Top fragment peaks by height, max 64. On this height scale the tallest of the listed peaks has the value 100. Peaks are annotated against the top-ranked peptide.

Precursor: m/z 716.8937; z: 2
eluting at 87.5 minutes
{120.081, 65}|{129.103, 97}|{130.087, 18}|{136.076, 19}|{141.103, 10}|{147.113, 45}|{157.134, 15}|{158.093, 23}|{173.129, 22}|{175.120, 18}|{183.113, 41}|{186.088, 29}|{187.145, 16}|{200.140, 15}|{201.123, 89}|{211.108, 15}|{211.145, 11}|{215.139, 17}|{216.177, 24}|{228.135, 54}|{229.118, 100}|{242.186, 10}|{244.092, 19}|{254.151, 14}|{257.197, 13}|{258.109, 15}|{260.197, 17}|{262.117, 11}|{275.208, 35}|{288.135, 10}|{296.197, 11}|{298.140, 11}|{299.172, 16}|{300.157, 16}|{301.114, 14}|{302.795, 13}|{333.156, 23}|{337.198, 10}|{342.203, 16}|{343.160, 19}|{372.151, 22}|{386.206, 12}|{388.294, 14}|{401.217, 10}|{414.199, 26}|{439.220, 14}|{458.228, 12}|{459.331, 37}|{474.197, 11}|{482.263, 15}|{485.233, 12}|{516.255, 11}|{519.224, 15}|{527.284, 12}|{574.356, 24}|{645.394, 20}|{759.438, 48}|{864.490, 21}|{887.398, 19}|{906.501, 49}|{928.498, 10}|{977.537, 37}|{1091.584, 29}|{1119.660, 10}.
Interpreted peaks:
147.113 y1
275.208 y2
388.294 y3
459.331 y4
574.356 y5
645.394 y6
759.438 y7
906.501 y8
977.537 y9
1091.584 y10
229.118 b2
342.203 b3
527.284 b5
129.103 y1-H2O
130.087 y1-NH3
257.197 y2-H2O
211.108 b2-H2O
439.220 b4-NH3
201.123 a2
158.093 int(NA-CO)
186.088 int(NA)
200.140 int(LN-CO)
228.135 int(LN)
242.186 int(LK)
258.109 int(ADA)
262.117 int(FN)
299.172 int(LNA)
300.157 int(DAL)
301.114 int(NAD)
333.156 int(NAF)
343.160 int(DLN)
372.151 int(NADA)
414.199 int(DLNA)
120.081 immonium F
Call: LDLNAFNADALKK
Est. probability: 99%
Formula: C64H105N17O20
Mass error: +0.5 ppm
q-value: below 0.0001
Protein: Exported protein (PMI1297, B4EVY8)
Residues: 366-378
Taxon: Proteus mirabilis
Order not fixed by the main ion series: L1-D2

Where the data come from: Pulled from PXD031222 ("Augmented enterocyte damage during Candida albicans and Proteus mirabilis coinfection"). Species listed for the study: Candida albicans and Proteus mirabilis HI4320. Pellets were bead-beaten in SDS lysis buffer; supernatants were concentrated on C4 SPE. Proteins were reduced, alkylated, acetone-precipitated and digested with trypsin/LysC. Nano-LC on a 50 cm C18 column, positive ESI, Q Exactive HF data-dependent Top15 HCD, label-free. Cleaved with trypsin. The mass spectrometer used for acquisition was Q Exactive HF.